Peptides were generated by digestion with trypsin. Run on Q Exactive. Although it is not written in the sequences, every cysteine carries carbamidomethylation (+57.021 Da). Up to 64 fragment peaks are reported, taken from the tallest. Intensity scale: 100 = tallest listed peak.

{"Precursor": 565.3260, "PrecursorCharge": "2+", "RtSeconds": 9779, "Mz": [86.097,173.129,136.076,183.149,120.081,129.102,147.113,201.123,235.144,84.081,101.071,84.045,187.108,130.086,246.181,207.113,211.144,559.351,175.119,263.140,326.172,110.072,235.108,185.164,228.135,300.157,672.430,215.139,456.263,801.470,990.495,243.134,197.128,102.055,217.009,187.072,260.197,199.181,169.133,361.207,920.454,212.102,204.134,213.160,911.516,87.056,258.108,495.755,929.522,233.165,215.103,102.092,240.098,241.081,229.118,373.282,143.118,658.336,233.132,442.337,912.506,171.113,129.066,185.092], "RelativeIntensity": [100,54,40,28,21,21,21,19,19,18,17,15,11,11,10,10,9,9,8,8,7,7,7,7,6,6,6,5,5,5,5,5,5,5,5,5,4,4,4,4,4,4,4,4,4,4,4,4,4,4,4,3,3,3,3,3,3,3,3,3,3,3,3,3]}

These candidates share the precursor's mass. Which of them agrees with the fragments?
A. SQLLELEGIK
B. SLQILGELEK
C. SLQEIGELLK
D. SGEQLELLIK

C, i.e. SLQEIGELLK.

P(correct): 99%
Marked peaks: immonium L/I at 86.097 | a2+ at 173.129 | y1-H2O+ at 129.102 | y1+ at 147.113 | b2+ at 201.123 | immonium K-NH3 at 84.081 | immonium Q at 101.071 | immonium E-H2O at 84.045 | y1-NH3+ at 130.086 | y5+ at 559.351 | internal EIG at 300.157 | y6+ at 672.430 | y8-H2O++ at 456.263 | y7+ at 801.470 | immonium E at 102.055 | y2+ at 260.197 | y8-H2O+ at 911.516 | y8+ at 929.522 | y3+ at 373.282 | y8-NH3+ at 912.506